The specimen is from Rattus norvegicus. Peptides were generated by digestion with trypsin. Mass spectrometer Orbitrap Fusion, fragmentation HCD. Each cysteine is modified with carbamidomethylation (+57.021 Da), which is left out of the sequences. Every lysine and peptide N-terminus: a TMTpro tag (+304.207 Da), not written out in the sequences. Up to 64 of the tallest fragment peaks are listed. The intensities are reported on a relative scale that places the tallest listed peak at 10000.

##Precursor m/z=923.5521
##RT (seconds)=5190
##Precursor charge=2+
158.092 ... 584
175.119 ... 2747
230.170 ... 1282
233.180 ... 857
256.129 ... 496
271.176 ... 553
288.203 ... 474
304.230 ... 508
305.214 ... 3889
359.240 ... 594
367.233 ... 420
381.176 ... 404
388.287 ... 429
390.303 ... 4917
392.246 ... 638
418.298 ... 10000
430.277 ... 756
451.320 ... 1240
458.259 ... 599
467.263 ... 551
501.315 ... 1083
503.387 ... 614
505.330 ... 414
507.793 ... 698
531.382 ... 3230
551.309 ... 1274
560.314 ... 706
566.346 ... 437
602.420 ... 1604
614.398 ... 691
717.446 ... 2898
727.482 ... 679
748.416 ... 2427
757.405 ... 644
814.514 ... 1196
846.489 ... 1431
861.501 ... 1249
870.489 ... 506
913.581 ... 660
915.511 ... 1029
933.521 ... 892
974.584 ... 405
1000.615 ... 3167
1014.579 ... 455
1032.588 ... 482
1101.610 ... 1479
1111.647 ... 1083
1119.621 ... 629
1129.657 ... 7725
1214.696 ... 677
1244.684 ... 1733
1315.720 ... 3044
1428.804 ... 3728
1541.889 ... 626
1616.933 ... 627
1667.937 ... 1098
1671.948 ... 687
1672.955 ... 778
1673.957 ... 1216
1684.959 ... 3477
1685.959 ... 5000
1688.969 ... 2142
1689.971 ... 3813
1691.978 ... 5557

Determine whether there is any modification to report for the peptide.
None to report.

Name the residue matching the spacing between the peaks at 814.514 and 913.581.
With a residue mass of 99.068, valine (V) matches the gap of 99.067.

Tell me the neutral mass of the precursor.
From (m/z − 1.00728) × 2 we get 1845.090 Da.

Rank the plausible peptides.
LIADESVSLLAAALR
Posterior probability: 99%

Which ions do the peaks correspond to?
418.298 [b1]; 1129.657 [y11]; 390.303 [a1]; 305.214 [intact tag]; 1428.804 [y14]; 531.382 [b2]; 1000.615 [y10]; 1315.720 [y13]; 717.446 [b4]; 175.119 [y1]; 1244.684 [y12]; 602.420 [b3]; 1101.610 [b8-H2O]; 846.489 [b5]; 814.514 [y8]; 501.315 [y5]; 1111.647 [y11-H2O]; 915.511 [b6-H2O]; 933.521 [b6]; 430.277 [y4]; 614.398 [y6]; 727.482 [y7]; 1214.696 [b9-H2O]; 913.581 [y9]; 1119.621 [b8]; 503.387 [a2]; 359.240 [y3]; 158.092 [y1-NH3]; 271.176 [y2-NH3]; 1032.588 [b7]; 288.203 [y2]; 1014.579 [b7-H2O]

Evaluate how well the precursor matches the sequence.
The m/z should be 923.5521 in theory, so the error is 0.0 ppm.